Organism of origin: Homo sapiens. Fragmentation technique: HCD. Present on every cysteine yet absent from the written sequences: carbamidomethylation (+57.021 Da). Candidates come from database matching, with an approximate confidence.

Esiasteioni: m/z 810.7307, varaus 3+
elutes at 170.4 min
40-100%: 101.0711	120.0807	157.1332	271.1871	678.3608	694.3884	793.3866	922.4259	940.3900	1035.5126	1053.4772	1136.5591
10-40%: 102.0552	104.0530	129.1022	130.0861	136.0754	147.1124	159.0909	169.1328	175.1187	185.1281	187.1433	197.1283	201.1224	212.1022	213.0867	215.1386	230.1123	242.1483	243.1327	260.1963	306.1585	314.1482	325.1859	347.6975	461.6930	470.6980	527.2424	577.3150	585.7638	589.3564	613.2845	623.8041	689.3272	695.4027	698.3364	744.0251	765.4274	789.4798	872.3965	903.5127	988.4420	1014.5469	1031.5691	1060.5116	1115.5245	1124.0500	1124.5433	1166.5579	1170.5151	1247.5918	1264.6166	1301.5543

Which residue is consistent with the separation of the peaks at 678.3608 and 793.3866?
It works out to 115.0258, which fits aspartate (D) (residue mass 115.0269).

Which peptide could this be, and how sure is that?
#1 ALHENCSQLIQTIEDTGTIMR | near certain, 99%

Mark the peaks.
101.0711: immonium Q
102.0552: immonium E
104.0530: immonium M
157.1332: a2
175.1187: y1
185.1281: b2
187.1433: int TI-CO
197.1283: int TI-H2O
212.1022: int QT-H2O
215.1386: int TI
230.1123: int QT
242.1483: int QL
243.1327: int IE
306.1585: y2
461.6930: b8-H2O^2+
470.6980: b8^2+
527.2424: b9^2+
577.3150: y5
623.8041: y11-H2O^2+
678.3608: y6
689.3272: b12-H2O^2+
698.3364: b12^2+
793.3866: y7
922.4259: y8
940.3900: b8
1035.5126: y9
1053.4772: b9
1136.5591: y10
1166.5579: b10
1247.5918: y11-NH3
1264.6166: y11

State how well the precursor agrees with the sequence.
That is an error of +1.0 ppm, since the calculated m/z is 810.7299.

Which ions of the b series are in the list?
b2, b8, b9, b10 and b12.

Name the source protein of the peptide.
Coiled-coil domain-containing protein 22 (CCDC22, O60826), residues 562 to 582.

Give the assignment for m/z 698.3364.
m/z 698.3364 is identified as b12^2+, representing the first 12 residues (ALHENCSQLIQT), charge 2+.